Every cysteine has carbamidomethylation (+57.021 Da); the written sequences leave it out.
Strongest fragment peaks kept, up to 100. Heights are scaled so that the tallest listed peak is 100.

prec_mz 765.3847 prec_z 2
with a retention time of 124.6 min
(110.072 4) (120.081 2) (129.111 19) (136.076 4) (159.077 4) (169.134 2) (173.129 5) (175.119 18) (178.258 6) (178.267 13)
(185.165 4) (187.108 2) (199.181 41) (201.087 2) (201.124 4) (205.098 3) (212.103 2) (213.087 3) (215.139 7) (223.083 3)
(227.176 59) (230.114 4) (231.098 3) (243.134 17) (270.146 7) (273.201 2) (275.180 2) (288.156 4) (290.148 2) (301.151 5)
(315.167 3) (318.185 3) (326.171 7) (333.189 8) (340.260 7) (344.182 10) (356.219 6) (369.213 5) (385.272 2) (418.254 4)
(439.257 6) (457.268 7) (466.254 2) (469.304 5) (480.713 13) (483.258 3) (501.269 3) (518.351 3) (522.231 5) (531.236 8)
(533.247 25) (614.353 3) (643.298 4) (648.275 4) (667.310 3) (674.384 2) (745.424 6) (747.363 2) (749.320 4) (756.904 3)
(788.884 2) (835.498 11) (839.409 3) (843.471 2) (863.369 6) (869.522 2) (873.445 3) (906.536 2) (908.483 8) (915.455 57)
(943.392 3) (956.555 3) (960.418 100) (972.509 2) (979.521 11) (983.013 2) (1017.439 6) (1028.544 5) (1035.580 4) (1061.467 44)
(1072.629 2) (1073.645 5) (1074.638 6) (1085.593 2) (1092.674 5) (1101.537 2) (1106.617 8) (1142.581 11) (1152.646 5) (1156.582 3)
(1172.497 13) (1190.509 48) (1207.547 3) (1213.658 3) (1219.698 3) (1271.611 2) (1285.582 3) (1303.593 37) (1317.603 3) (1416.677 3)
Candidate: ILIETPNTDGWDR 50%; alternatively LLIETPNTDGWDR 50%
Fragment assignments for the first candidate: 175.119 = y1; 199.181 = a2; 212.103 = internal PN; 213.087 = internal ET-H2O; 215.139 = internal IE-CO; 227.176 = b2; 231.098 = internal ET; 243.134 = internal IE; 290.148 = y2; 326.171 = internal IET-H2O; 340.260 = b3; 344.182 = internal IET; 356.219 = internal LIE; 457.268 = internal LIET; 469.304 = b4; 480.713 = y8^2+; 522.231 = y9-H2O^2+; 531.236 = y9^2+; 533.247 = y4; 643.298 = y11-H2O^2+; 648.275 = y5; 749.320 = y6; 863.369 = y7; 943.392 = y8-NH3; 960.418 = y8; 1061.467 = y9; 1172.497 = y10-H2O; 1190.509 = y10; 1285.582 = y11-H2O; 1303.593 = y11; 1416.677 = y12

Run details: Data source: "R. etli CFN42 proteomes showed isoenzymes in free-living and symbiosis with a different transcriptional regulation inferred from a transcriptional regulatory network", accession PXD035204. The biological material was derived from Rhizobium etli CFN 42. The sample: strain: CFN42; material: free-living cells; setting: free-living culture; time: 6 h growth; medium: minimal medium with ammonium chloride and succinate. Proteins were proteolysed with trypsin. Measured on LTQ (HCD).